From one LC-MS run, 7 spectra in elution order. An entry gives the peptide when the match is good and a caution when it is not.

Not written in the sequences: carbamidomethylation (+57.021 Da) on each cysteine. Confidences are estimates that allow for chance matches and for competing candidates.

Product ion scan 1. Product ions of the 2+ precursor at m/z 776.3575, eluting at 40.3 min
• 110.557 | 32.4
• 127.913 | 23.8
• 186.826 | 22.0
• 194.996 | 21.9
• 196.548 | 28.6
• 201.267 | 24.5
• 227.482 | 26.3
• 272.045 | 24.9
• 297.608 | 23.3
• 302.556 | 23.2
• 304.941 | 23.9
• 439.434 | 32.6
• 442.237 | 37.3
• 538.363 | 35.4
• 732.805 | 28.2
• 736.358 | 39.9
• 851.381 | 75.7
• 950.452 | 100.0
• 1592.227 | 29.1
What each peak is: y7 (736.358); y8 (851.381); y9 (950.452)
Peptide: EMNNIVDASQSSTR
Reliability: possible, 60%

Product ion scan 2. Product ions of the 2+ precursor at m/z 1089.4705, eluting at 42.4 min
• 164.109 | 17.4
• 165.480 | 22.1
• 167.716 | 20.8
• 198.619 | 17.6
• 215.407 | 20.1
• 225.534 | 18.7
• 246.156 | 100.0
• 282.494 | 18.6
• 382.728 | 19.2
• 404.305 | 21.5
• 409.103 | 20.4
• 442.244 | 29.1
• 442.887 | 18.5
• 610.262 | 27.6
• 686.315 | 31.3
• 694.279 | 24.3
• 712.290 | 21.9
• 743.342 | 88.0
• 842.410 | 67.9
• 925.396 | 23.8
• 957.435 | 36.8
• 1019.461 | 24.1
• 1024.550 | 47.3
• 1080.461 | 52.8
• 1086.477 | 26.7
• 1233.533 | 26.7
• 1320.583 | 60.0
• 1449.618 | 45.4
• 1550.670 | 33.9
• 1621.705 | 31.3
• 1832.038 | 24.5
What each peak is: y2 (246.156); b7-H2O (610.262); y6 (686.315); b8-NH3 (712.290); y7 (743.342); y8 (842.410); y18++ (925.396); y9 (957.435); p-H2O++ (1080.461); y10 (1086.477); y12 (1320.583); y13 (1449.618); y14 (1550.670); y15 (1621.705)
Peptide: EQAGGNATESFEDVGHSTDAR
Reliability: confident, 99%
Calculated monoisotopic mass: 2176.9257 Da

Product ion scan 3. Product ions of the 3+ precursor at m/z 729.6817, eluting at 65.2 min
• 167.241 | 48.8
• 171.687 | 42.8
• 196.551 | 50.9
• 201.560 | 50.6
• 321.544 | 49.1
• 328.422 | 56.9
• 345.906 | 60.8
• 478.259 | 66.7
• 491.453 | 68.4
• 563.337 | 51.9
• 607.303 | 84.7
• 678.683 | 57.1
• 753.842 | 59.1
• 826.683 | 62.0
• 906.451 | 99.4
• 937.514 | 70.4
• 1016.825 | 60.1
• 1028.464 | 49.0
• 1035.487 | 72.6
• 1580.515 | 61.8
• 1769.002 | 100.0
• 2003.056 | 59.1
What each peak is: y4 (478.259); y5 (607.303); y14++ (753.842); y8 (906.451); y19-H2O++ (1028.464); y9 (1035.487)
Peptide: LTTTTYPTDGTEGELETTTR
Reliability: probable, 90%
Calculated monoisotopic mass: 2186.0227 Da

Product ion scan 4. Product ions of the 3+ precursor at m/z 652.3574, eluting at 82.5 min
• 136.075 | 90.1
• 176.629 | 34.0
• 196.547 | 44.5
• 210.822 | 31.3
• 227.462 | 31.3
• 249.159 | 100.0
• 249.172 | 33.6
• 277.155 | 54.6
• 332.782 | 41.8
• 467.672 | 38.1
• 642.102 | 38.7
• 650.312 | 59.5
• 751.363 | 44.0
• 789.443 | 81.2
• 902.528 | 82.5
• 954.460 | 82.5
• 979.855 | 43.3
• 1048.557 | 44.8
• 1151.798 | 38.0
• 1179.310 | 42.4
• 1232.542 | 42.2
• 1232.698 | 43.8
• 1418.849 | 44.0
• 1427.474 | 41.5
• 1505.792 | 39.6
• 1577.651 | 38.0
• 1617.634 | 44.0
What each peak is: b8-H2O (751.363); y8 (789.443); y9 (902.528); b10 (954.460)
Peptide: SSTSGHVLNAVIGSNSLALK
Reliability: possible, 60%

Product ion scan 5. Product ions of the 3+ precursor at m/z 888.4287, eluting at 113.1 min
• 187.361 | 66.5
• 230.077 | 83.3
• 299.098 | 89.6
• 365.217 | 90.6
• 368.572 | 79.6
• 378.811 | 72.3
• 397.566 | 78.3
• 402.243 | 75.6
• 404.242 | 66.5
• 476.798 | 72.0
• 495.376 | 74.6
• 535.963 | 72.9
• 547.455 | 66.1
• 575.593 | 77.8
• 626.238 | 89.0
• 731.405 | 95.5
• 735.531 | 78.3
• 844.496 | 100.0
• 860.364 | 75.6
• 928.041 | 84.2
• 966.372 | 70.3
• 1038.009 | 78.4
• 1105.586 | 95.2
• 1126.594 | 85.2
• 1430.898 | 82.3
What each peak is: b2 (230.077); b3-H2O (299.098); y3 (402.243); y6 (731.405); y7 (844.496); y10 (1105.586)
Peptide: NDSLQATLDQTQQDSSSLSELQVR
Reliability: possible, 60%

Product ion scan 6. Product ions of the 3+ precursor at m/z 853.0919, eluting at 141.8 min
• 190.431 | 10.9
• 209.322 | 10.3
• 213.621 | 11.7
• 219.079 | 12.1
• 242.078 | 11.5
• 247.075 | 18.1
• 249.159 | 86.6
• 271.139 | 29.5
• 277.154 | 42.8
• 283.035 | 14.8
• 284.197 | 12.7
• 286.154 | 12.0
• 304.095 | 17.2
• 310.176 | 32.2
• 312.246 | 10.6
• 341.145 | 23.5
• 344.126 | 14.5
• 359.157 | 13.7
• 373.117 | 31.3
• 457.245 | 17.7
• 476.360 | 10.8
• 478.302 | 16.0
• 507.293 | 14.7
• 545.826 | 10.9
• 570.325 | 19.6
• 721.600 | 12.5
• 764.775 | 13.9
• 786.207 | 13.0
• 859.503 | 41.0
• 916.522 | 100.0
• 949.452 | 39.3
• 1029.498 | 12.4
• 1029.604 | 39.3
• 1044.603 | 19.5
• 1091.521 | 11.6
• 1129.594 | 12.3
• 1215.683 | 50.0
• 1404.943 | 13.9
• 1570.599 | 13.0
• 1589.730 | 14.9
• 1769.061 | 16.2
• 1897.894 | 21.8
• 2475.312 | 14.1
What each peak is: a2 (249.159); int(VGN) (271.139); b2 (277.154); y2 (310.176); int(PMD) (344.126); y3 (457.245); y4 (570.325); y15++ (949.452); y18++ (1091.521); y15 (1897.894)
Peptide: IYVGNLPMDVQERDIEDLFYK
Reliability: probable, 90%
Calculated monoisotopic mass: 2556.2570 Da
Probable second peptide in the scan: MDGSVWLGPNAVLAFK (2+), giving b2 (247.075); b3 (304.095); y4 (478.302); y8 (859.503); y9 (916.522); y10 (1029.604); y11 (1215.683)

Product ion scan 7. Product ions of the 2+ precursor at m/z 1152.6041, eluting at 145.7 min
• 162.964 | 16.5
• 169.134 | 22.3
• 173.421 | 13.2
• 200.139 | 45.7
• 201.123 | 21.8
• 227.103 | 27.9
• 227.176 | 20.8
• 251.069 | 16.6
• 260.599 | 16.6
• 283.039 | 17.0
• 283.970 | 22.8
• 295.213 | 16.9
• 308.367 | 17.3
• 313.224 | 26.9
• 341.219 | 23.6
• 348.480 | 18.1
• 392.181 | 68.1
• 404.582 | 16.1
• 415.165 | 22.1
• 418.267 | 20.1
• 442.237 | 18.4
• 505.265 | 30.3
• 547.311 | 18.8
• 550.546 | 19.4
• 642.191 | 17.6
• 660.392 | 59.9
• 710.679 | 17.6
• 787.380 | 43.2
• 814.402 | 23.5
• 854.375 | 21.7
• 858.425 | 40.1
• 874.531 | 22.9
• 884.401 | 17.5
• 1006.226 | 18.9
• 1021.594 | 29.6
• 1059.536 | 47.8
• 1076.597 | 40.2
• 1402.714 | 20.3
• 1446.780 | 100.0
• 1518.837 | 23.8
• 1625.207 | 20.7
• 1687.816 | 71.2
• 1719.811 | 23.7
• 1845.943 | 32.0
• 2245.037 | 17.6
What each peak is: b2 (200.139); y2-NH3 (201.123); b3-H2O (295.213); b3 (313.224); y4 (418.267); y5 (547.311); y6 (660.392); b7 (787.380); b15-NH3++ (814.402); b8 (858.425); y8 (874.531); y9 (1021.594); y13 (1446.780); y17-NH3 (1845.943)
Peptide: AKLEETDAPDNVFTILESLAK
Reliability: probable, 90%
Calculated monoisotopic mass: 2303.1897 Da

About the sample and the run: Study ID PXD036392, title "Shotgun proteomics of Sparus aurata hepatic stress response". Organism: Sparus aurata. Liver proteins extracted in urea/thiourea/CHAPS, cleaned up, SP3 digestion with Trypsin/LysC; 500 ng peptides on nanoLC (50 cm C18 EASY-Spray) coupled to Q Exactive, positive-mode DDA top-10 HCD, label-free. Protein digestion was performed with trypsin. The mass spectrometer was Q Exactive.